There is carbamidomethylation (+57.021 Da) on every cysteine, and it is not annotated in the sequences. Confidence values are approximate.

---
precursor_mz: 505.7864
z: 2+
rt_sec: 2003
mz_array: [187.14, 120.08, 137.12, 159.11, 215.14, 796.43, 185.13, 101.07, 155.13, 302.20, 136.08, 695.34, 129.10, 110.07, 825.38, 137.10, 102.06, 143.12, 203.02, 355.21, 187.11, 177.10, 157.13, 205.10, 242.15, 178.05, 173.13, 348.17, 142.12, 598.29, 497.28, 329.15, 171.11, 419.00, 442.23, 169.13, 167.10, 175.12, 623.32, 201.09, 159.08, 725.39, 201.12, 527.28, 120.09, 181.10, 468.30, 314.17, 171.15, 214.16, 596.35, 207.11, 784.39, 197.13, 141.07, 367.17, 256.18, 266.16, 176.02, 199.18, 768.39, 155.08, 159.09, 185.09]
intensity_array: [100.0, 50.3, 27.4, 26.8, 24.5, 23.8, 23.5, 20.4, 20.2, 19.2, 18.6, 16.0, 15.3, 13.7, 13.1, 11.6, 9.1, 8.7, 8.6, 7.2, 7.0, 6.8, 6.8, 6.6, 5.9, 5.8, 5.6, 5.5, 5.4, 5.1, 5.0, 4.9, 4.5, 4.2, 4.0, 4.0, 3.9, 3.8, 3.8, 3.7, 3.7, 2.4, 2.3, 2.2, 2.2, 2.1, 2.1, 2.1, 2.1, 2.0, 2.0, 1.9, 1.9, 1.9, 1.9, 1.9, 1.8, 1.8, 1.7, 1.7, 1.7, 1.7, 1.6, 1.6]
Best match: TIAEQLAEK[+8.0142] (high, 99%)
Bonds covered: 6 of 8
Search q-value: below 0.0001
Neutral mass: 1009.558 Da
Annotated peaks: 155.13 y1 +K[+8.0142]; 355.21 y3 +AE; 468.30 y4 +L; 596.35 y5 +Q; 725.39 y6 +E; 796.43 y7 +A; 215.14 b2 +TI; 137.12 y1-H2O; 266.16 y2-H2O; 197.13 b2-H2O; 187.14 a2; 314.17 internal IAE; 329.15 internal AEQ; 442.23 internal IAEQ; 101.07 immonium Q; 102.06 immonium E

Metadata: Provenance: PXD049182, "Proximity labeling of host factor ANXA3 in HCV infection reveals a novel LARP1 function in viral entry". The study looks for host proteins near annexin A3 (ANXA3) in hepatitis C virus-infected hepatoma cells, using BioID2 proximity labeling with SILAC quantification. ANXA3-BioID2 or BioID2-only cells, HCV-infected or uninfected, were biotin-labeled. Sample conditions: organism: Homo sapiens; hepatitis C virus; strain: Huh7.5; material: cell lysate streptavidin pull-down; extract: biotinylated proteins, streptavidin enrichment, in-gel trypsin digest. Protease for the digest: trypsin. Recorded with HCD fragmentation (instrument: Q Exactive).